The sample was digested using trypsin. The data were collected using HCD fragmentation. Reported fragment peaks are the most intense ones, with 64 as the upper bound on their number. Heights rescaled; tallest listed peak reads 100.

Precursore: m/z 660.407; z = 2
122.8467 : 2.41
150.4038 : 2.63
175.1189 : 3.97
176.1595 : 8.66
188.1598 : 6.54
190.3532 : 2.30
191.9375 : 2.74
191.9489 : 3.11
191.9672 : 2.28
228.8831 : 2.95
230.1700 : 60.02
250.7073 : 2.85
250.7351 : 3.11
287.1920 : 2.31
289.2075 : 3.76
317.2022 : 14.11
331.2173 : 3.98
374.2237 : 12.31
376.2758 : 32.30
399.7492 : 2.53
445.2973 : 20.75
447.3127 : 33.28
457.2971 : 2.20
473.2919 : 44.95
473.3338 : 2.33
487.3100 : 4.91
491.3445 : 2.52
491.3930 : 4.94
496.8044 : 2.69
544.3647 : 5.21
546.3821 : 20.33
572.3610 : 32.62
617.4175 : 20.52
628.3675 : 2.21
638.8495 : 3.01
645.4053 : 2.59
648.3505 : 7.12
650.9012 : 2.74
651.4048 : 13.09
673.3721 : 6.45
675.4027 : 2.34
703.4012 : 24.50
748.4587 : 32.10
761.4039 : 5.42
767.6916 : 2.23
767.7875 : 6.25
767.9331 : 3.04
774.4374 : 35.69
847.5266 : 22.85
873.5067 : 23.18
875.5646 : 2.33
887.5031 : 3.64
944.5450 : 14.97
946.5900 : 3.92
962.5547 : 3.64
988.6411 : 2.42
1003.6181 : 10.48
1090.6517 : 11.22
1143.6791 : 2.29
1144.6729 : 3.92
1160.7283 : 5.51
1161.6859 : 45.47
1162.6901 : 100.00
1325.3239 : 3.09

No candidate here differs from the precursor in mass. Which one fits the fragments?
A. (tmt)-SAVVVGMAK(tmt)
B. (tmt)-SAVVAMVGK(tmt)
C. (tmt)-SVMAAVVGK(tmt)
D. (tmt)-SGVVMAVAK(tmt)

D fits best.

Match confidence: near certain, 99%
Interpreted peaks: intact tag (230.1700) | a1 (289.2075) | b1 (317.2022) | b2 (374.2237) | y1 (376.2758) | a3 (445.2973) | y2 (447.3127) | b3 (473.2919) | a4 (544.3647) | y3 (546.3821) | b4 (572.3610) | y4 (617.4175) | precursor-H2O(2+) (651.4048) | a5 (675.4027) | b5 (703.4012) | y5 (748.4587) | b6 (774.4374) | y6 (847.5266) | b7 (873.5067) | b8 (944.5450) | y7 (946.5900) | y8 (1003.6181)